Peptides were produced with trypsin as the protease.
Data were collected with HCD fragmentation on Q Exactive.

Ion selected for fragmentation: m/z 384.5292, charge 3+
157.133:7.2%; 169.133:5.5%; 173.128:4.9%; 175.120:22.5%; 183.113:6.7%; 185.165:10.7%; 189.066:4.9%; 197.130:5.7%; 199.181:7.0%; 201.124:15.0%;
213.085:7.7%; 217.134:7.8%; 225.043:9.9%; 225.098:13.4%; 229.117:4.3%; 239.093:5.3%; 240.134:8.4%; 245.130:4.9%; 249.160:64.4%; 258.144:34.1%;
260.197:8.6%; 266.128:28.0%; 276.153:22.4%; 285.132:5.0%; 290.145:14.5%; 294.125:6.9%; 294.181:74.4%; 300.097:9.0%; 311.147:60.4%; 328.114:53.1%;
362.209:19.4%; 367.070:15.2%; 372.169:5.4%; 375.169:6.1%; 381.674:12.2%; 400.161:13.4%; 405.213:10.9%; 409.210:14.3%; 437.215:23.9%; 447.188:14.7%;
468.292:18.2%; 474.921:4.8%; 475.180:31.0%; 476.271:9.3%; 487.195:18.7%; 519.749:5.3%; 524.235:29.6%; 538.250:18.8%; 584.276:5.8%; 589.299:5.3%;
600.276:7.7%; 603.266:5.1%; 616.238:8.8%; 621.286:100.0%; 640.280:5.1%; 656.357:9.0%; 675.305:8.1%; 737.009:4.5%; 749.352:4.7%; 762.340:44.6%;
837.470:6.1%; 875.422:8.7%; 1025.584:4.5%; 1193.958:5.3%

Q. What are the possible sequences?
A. {"IYLSHFDEK": "firm"}

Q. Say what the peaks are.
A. 249.160 a2, 762.340 y6, 258.144 y2-H2O, 276.153 y2, 538.250 y4, 487.195 int(SHFD), 400.161 int(HFD), 381.674 y6^2, 875.422 y7, 675.305 y5, 519.749 y8^2

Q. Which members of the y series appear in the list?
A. y2, y4, y5, y6, y7 and y8.

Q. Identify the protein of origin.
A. Transcriptional regulator (IclR family) (iclR, O66964), residues 147 to 155.